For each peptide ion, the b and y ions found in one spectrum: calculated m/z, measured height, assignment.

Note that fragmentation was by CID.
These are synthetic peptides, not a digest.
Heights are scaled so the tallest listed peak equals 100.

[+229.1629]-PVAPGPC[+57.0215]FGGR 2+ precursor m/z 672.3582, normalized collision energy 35
327.2230  1 <b1>
426.2914  48 <b2>
436.2303  3 <y4>
497.3285  70 <b3>
594.3813  3 <b4>
596.2609  2 <y5>
651.4027  27 <b5>
693.3137  4 <y6>
750.3351  8 <y7>
847.3879  100 <y8>
908.4861  7 <b7>
918.4250  32 <y9>
1017.4935  8 <y10>
1055.5546  4 <b8>
1112.5760  3 <b9>
1169.5975  7 <b10>

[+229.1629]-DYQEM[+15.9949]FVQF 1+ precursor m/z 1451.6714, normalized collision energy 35
508.2605  4 <b2>
636.3190  18 <b3>
765.3616  38 <b4>
912.3970  21 <b5>
1059.4655  49 <b6>
1107.4816  3 <y8>
1158.5339  100 <b7>
1286.5924  81 <b8>

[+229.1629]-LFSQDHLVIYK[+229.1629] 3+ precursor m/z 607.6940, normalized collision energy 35
343.2543  7 <b1>
376.2757  26 <y1>
479.2532  100 <b6++>
490.3227  3 <b2>
501.3209  7 <y6++>
535.7952  97 <b7++>
539.3391  63 <y2>
558.8344  2 <y7++>
577.3547  2 <b3>
585.3295  96 <b8++>
641.8715  35 <b9++>
652.4232  79 <y3>
666.3797  1 <y9++>
705.4133  3 <b4>
723.4031  7 <b10++>
739.9139  11 <y10++>
751.4915  72 <y4>
820.4402  19 <b5>
864.5756  13 <y5>
957.4991  8 <b6>

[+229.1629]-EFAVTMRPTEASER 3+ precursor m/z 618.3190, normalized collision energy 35
175.1190  4 <y1>
304.1616  2 <y2>
359.2128  13 <b1>
391.1936  3 <y3>
395.1905  8 <y7++>
462.2307  47 <y4>
473.2411  5 <y8++>
506.2812  10 <b2>
532.7916  61 <b7++>
538.7613  7 <y9++>
577.3184  26 <b3>
581.3181  2 <b8++>
589.2852  9 <y10++>
591.2733  8 <y5>
631.8419  7 <b9++>
638.8193  5 <y11++>
674.3379  21 <y12++>
676.3867  33 <b4>
692.3210  9 <y6>
696.3632  89 <b10++>
731.8817  36 <b11++>
747.8721  23 <y13++>
775.3978  44 <b12++>
777.4344  25 <b5>
789.3737  90 <y7>
839.9190  100 <b13++>
908.4749  6 <b6>
1064.5760  1 <b7>
1161.6288  2 <b8>

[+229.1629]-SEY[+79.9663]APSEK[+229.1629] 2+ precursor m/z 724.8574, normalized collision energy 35
317.2022  13 <b1>
376.2757  65 <y1>
446.2448  29 <b2>
502.2386  2 <y6++>
505.3183  18 <y2>
566.7599  6 <y7++>
592.3503  9 <y3>
689.4031  100 <y4>
760.4402  67 <y5>
857.3644  6 <b5>
944.3964  7 <b6>
1003.4699  23 <y6>
1073.4390  30 <b7>
1132.5125  2 <y7>

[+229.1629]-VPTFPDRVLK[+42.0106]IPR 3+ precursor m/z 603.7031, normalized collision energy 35
272.1717  4 <y2>
329.2386  20 <b1>
385.2558  2 <y3>
462.3111  51 <y7++>
521.7978  8 <b7++>
527.3391  4 <b3>
555.3613  6 <y4>
568.3510  4 <y9++>
571.3320  2 <b8++>
627.8740  1 <b9++>
641.8851  1 <y10++>
668.4454  8 <y5>
674.4075  11 <b4>
692.4090  1 <y11++>
712.9268  21 <b10++>
740.9354  100 <y12++>
767.5138  9 <y6>
769.4688  15 <b11++>
817.9952  4 <b12++>
886.4872  13 <b6>
923.6149  1 <y7>

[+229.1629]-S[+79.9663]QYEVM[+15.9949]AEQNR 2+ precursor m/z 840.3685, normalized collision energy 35
289.1619  9 <y2>
397.1686  58 <b1>
417.2205  60 <y3>
525.2272  11 <b2>
546.2631  28 <y4>
617.3002  48 <y5>
642.2879  1 <y10++>
688.2905  39 <b3>
764.3356  58 <y6>
817.3331  100 <b4>
863.4040  79 <y7>
916.4015  88 <b5>
992.4466  38 <y8>
1063.4369  33 <b6>
1134.4740  16 <b7>
1155.5099  41 <y9>
1263.5166  45 <b8>
1283.5685  57 <y10>
1391.5752  8 <b9>
1505.6180  10 <b10>

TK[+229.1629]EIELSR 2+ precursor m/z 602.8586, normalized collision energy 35
175.1190  7 <y1>
262.1510  4 <y2>
351.2234  2 <b4++>
373.7058  2 <y6++>
375.2350  36 <y3>
415.7447  7 <b5++>
459.3128  13 <b2>
472.2867  9 <b6++>
504.2776  16 <y4>
515.8027  13 <b7++>
552.3347  22 <y7++>
588.3555  100 <b3>
617.3617  27 <y5>
701.4395  11 <b4>
746.4043  11 <y6>
830.4821  58 <b5>
943.5662  22 <b6>
1030.5981  22 <b7>

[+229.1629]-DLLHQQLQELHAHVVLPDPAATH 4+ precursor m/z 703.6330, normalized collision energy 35
257.1244  2 <y2>
328.1616  2 <y3>
345.1971  2 <b1>
354.7157  2 <b4++>
411.2112  1 <y8++>
418.7450  5 <b5++>
458.2812  2 <b2>
460.7455  1 <y9++>
482.7743  9 <b6++>
496.2514  37 <y5>
528.9614  3 <b11+++>
536.2827  1 <y15+++>
539.3163  6 <b7++>
552.6404  5 <b12+++>
571.3653  8 <b3>
578.8091  4 <y11++>
598.3267  58 <b13+++>
603.3456  4 <b8++>
611.2784  2 <y6>
614.3276  1 <y12++>
616.6636  2 <y17+++>
631.3495  82 <b14+++>
659.3498  4 <y18+++>
664.3723  100 <b15+++>
667.8669  16 <b9++>
682.8571  8 <y13++>
708.4242  7 <b4>
724.4089  6 <b10++>
734.4179  1 <b17+++>
739.3992  5 <y14++>
747.7223  2 <y20+++>
772.7603  75 <b18+++>
785.4170  2 <y21+++>
792.9384  12 <b11++>
803.9205  1 <y15++>
805.1111  5 <b19+++>
821.4152  9 <y8>
823.1117  5 <y22+++>
828.4570  28 <b12++>
836.4828  3 <b5>
852.4692  8 <b21+++>
867.9497  3 <y16++>
886.1518  10 <b22+++>
896.9865  8 <b13++>
920.4836  16 <y9>
924.4918  5 <y17++>
946.5206  8 <b14++>
988.5211  3 <y18++>
996.0549  16 <b15++>
1019.5520  5 <y10>
1052.5969  23 <b16++>
1158.6367  6 <b18++>

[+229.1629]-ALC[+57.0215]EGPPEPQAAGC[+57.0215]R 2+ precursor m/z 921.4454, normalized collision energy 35
301.2073  12 <b1>
392.1711  4 <y3>
414.2914  16 <b2>
463.2082  5 <y4>
534.2453  6 <y5>
574.3220  20 <b3>
662.3039  1 <y6>
703.3646  52 <b4>
759.3566  100 <y7>
760.3861  75 <b5>
857.4388  12 <b6>
954.4916  4 <b7>
985.4520  11 <y9>
1082.5048  52 <y10>
1083.5342  94 <b8>
1139.5262  68 <y11>
1268.5688  14 <y12>
1308.6455  7 <b10>
1379.6826  6 <b11>
1428.5995  17 <y13>
1450.7197  6 <b12>
1507.7412  2 <b13>
1541.6835  12 <y14>
1667.7719  4 <b14>

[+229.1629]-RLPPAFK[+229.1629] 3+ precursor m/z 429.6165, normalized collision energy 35
193.6393  24 <b1++>
250.1813  9 <b2++>
262.1757  10 <y2++>
298.7077  15 <b3++>
346.2206  19 <y4++>
347.2341  26 <b4++>
376.2757  58 <y1>
382.7527  27 <b5++>
386.2713  28 <b1>
394.7470  100 <y5++>
451.2891  1 <y6++>
456.2869  15 <b6++>
499.3554  21 <b2>
523.3442  82 <y2>
594.3813  43 <y3>
596.4081  5 <b3>
691.4340  26 <y4>
693.4609  4 <b4>
764.4980  3 <b5>
788.4868  12 <y5>
901.5709  1 <y6>
911.5665  1 <b6>

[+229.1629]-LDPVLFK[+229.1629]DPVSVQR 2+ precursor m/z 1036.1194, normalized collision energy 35
343.2543  3 <b1>
458.2812  29 <b2>
489.2780  2 <y4>
555.3340  1 <b3>
579.3456  2 <y8++>
652.8798  1 <y9++>
654.4024  2 <b4>
685.3992  100 <y6>
693.9235  3 <b8++>
709.4219  1 <y10++>
767.4865  3 <b5>
791.9841  1 <b10++>
800.4261  4 <y7>
807.4825  100 <y12++>
864.9959  5 <y13++>
914.5549  3 <b6>
949.0636  3 <b13++>
1157.6840  3 <y8>
1271.8127  3 <b7>
1304.7524  5 <y9>
1386.8397  78 <b8>
1417.8364  4 <y10>
1582.9609  2 <b10>
1613.9576  43 <y12>
1728.9846  3 <y13>
1897.1199  3 <b13>

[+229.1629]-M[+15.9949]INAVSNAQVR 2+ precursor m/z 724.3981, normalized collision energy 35
274.1874  4 <y2>
377.2056  37 <b1>
402.2459  9 <y3>
422.7354  1 <y8++>
473.2831  52 <y4>
479.7569  2 <y9++>
490.2897  16 <b2>
536.2989  2 <y10++>
587.3260  15 <y5>
604.3326  17 <b3>
674.3580  100 <y6>
675.3697  54 <b4>
773.4265  38 <y7>
774.4381  68 <b5>
844.4636  40 <y8>
861.4702  11 <b6>
958.5065  84 <y9>
975.5131  13 <b7>
1046.5502  15 <b8>
1071.5906  88 <y10>
1174.6088  22 <b9>
1273.6772  27 <b10>

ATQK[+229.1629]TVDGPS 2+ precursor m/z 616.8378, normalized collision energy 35
203.1026  18 <y2>
260.1241  14 <y3>
301.1506  14 <b3>
375.1510  24 <y4>
380.2318  3 <b5++>
429.7660  7 <b6++>
466.7661  3 <y7++>
474.2195  9 <y5>
487.2794  9 <b7++>
515.7902  11 <b8++>
530.7955  18 <y8++>
564.3165  36 <b9++>
575.2672  20 <y6>
581.3193  11 <y9++>
658.4086  20 <b4>
759.4562  13 <b5>
858.5247  100 <b6>
932.5250  21 <y7>
973.5516  52 <b7>
1030.5730  32 <b8>
1060.5836  2 <y8>